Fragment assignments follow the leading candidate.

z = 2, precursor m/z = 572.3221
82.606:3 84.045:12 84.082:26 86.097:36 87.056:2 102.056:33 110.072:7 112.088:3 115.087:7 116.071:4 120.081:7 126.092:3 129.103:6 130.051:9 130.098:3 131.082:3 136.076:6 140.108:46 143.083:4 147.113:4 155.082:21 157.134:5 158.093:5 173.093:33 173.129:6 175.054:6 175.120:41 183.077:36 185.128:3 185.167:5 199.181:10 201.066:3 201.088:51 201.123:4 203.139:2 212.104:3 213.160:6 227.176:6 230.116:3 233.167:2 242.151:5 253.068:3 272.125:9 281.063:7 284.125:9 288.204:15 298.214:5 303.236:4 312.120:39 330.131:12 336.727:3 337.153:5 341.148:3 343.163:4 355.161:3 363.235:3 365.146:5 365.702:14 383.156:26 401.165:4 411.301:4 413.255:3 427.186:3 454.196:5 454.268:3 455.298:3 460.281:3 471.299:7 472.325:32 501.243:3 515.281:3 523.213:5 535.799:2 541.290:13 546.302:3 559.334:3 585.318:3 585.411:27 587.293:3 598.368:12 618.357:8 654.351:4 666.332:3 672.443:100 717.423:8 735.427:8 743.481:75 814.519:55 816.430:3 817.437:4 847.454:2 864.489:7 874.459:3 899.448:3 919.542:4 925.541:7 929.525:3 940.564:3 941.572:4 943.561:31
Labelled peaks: 175.120 y(1) +R, 288.204 y(2) +I, 472.325 y(3) +K[Propionyl], 585.411 y(4) +I, 672.443 y(5) +S, 336.727 y(5)^2+, 743.481 y(6) +A, 814.519 y(7) +A, 943.561 y(8) +E, 201.088 b(2) +EA, 330.131 b(3) +E, 401.165 b(4) +A, 158.093 y(1)-17, 455.298 y(3)-17, 363.235 y(6)-18^2+, 183.077 b(2)-18, 312.120 b(3)-18, 383.156 b(4)-18, 454.196 b(5)-18, 102.056 a(1), 173.093 a(2), 115.087 AA-28 internal, 143.083 AA internal, 173.129 SI-28 internal, 201.123 SI internal, 212.104 AAS-18 internal, 230.116 AAS internal, 272.125 AEA internal, 298.214 IK[Propionyl] internal, 343.163 AEAA internal, 411.301 IK[Propionyl]I internal, 84.045 immonium E-18, 86.097 immonium L/I, 112.088 immonium R-17
Assignment: EAEAASIK[Propionyl]IR
Confidence: fairly high, 90%
Runners-up: none found
Mods: propionylation on K8
Theoretical neutral mass: 1142.6295 Da
Mass error: +0.1 ppm
Explained intensity: 65%
Cleavages seen: 8 of 9
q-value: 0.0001
Order taken from the database: E1-A2

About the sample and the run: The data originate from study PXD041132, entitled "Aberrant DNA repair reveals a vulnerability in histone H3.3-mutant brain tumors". This one is from Homo sapiens. The sample: strain: U2OS; material: cells (histone gel bands from total extract). Digestion protease: trypsin. Acquired on Q Exactive HF with HCD.